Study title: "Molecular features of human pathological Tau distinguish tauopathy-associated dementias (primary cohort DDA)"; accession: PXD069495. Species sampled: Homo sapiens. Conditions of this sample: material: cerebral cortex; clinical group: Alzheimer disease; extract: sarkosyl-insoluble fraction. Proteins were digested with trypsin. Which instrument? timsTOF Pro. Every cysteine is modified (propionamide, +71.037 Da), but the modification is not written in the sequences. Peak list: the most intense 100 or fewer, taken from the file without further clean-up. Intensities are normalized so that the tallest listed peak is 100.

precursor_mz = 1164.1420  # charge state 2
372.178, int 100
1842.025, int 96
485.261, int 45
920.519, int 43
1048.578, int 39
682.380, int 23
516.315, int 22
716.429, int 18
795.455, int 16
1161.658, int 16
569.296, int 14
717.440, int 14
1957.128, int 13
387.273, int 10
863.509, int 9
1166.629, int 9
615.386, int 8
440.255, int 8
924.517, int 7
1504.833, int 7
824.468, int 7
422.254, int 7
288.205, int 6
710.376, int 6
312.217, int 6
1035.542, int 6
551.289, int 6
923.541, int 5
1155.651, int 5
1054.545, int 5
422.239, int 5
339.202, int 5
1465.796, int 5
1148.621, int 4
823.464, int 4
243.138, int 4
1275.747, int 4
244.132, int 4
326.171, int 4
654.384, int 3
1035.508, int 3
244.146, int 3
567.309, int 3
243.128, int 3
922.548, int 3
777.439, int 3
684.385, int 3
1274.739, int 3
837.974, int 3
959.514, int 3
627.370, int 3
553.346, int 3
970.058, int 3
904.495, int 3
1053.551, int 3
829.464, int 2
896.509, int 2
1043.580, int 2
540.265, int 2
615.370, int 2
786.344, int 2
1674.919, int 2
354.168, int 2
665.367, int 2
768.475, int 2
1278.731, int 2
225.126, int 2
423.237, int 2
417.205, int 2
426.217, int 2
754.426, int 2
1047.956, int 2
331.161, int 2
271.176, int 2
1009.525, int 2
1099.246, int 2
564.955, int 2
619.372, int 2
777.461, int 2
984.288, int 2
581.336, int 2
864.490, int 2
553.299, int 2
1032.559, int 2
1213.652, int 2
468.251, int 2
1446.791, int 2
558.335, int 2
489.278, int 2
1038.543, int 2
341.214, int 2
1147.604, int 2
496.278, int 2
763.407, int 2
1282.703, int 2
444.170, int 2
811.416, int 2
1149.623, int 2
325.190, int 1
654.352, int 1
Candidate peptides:
1. [Acetyl]-SIEIPAGLTELLQGFTVEVLR: 99%
Modified residues: acetylation on the N-terminus
Formula: C106H175N25O33
Theoretical neutral mass: 2326.2784 Da
Error: -3.9 ppm
Intensity explained: 60%
Cleavages seen: 17 of 20
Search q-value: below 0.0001
Organism: Homo sapiens
Observed mass: 2326.269 Da
Order taken from the database: S1-I2, P5-A6, L20-R21
Fragment assignments: b2-H2O at 225.126 | b2 at 243.138 | y2-NH3 at 271.176 | y2 at 288.205 | internal-IPAG at 339.202 | b3-H2O at 354.168 | b3 at 372.178 | y3 at 387.273 | b4 at 485.261 | y4 at 516.315 | internal-PAGLTE at 569.296 | y10^2+ at 581.336 | y5 at 615.386 | a7 at 682.380 | b7 at 710.376 | y6 at 716.429 | b8 at 823.464 | y15-NH3^2+ at 829.464 | y15^2+ at 837.974 | y7 at 863.509 | y16-H2O^2+ at 864.490 | a9 at 896.509 | y8 at 920.519 | b9 at 924.517 | y18-NH3^2+ at 970.058 | b10-H2O at 1035.542 | y9 at 1048.578 | b10 at 1053.551 | b11-H2O at 1148.621 | b11-H2O isotope at 1149.623 | prec-NH3^2+ at 1155.651 | y10 at 1161.658 | b11 at 1166.629 | y11 at 1274.739 | y11 isotope at 1275.747 | b14-H2O at 1446.791 | y13 at 1504.833 | y15 at 1674.919